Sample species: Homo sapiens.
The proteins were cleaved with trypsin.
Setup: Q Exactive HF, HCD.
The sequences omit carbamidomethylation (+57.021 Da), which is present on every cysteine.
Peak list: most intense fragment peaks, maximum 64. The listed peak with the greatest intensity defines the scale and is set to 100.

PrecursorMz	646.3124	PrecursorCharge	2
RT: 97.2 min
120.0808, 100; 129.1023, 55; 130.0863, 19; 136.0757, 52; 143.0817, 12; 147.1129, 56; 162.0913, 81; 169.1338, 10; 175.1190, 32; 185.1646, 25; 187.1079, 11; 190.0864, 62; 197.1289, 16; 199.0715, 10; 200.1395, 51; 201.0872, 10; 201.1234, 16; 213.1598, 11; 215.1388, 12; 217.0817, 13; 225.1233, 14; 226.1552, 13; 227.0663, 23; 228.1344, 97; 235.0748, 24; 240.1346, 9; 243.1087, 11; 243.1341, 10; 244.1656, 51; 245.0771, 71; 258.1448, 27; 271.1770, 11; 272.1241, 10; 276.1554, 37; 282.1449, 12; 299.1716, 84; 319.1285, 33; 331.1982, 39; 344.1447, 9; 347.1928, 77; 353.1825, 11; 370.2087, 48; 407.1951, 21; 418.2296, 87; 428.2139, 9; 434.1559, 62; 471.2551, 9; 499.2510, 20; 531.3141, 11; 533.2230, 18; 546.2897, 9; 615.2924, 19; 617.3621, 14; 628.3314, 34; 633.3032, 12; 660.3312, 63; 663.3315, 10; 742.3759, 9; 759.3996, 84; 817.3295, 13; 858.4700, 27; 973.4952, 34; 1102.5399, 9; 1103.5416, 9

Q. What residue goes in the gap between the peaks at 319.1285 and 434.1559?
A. With a residue mass of 115.0269, aspartate (D) matches the gap of 115.0274.

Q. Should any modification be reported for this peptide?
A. Yes: acetylation on the N-terminus.

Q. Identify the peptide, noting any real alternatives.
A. [Acetyl]-FEDVVNQSSPK - 90%

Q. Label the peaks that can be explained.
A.
mz,ion
120.0808,imm F
129.1023,y1-H2O
130.0863,y1-NH3
147.1129,y1
162.0913,a1
190.0864,b1
217.0817,int(ED-CO)
226.1552,y2-H2O
227.0663,int(ED-H2O)
243.1087,int(NQ)
244.1656,y2
245.0771,int(ED)
272.1241,int(SSP)
319.1285,b2
331.1982,y3
344.1447,int(EDV)
418.2296,y4
428.2139,int(DVVN)
434.1559,b3
533.2230,b4
546.2897,y5
660.3312,y6
742.3759,y7-NH3
759.3996,y7
858.4700,y8
973.4952,y9
1102.5399,y10
1103.5416,y10 iso1

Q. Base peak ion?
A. Ion imm F is the peak at m/z 120.0808: the immonium ion of phenylalanine.

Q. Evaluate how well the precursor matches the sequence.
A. +0.8 ppm, based on a calculated m/z of 646.3119.

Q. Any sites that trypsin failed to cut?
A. None.

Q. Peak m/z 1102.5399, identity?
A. At m/z 1102.5399: y10, corresponding to the last 10 residues (EDVVNQSSPK), charge 1+.